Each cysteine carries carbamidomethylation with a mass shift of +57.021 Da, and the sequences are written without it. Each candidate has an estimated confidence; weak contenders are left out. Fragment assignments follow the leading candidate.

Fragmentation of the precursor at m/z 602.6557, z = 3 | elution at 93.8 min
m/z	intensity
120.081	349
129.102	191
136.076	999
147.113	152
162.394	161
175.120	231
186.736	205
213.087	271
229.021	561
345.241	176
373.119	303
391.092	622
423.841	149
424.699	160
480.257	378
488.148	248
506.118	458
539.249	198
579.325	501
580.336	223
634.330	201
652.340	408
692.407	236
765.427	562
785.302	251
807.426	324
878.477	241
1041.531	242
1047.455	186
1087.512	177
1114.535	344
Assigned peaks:
ion	m/z
y1	175.120
y4	480.257
y5	579.325
y6	692.407
y7	807.426
y8	878.477
y9	1041.531
b5	539.249
b6	652.340
b7	765.427
b10	1114.535
b6-H2O	634.330
imm F	120.081
imm Y	136.076
Assignment: HTNVSILYADIVGFTR 99%
Modifications: none
Formula: C82H128N22O24
Monoisotopic mass: 1804.9472 Da
Mass error: -1.1 ppm
Share of listed intensity explained: 54%
Bonds covered: 9 of 15
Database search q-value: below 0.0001
Protein match: Adenylate cyclase type 2 (ADCY2, Q08462)
Organism: Homo sapiens
Order not shown by the fragments: H1-S5, G13-T15

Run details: This one is from Homo sapiens. Sample conditions: material: frontal cortex; clinical group: Alzheimer's disease. Digestion was done with trypsin. The instrument in this experiment was Orbitrap Eclipse; ions were fragmented by HCD.